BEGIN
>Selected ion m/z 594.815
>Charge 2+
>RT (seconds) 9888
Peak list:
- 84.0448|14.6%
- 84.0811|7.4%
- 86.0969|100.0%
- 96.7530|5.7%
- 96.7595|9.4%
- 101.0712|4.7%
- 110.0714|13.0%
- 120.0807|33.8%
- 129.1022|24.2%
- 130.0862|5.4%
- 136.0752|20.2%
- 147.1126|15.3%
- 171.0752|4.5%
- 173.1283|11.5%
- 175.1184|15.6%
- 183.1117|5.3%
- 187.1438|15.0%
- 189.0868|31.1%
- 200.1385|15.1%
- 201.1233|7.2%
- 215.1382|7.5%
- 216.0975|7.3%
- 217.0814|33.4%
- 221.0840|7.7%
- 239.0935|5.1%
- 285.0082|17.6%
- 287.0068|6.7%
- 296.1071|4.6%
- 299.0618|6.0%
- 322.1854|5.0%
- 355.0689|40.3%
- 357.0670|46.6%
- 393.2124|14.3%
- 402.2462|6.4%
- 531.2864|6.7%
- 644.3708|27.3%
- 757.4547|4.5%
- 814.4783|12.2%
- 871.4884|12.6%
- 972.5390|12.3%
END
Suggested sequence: SETGGILENLR (confidence 0.99)
Cleavages seen: 7 of 10 | Observed mass: 1187.615 Da | Order not fixed by the main ion series: S1-E2, T3-G4, N9-L10
Ions assigned: 86.0969 [imm(L/I)], 217.0814 [b2], 189.0868 [a2], 644.3708 [y5], 175.1184 [y1], 84.0448 [imm(E-H2O)], 972.5390 [y9], 814.4783 [y7], 216.0975 [int(TGG)], 531.2864 [y4], 402.2462 [y3], 757.4547 [y6]

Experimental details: Derived from Trichoplax sp. H2. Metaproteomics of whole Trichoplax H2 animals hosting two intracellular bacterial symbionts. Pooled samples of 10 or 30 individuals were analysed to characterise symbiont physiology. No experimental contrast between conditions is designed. Sample details: material: whole animals. enzyme=trypsin. The measurements used Q Exactive as the mass spectrometer and HCD for fragmentation.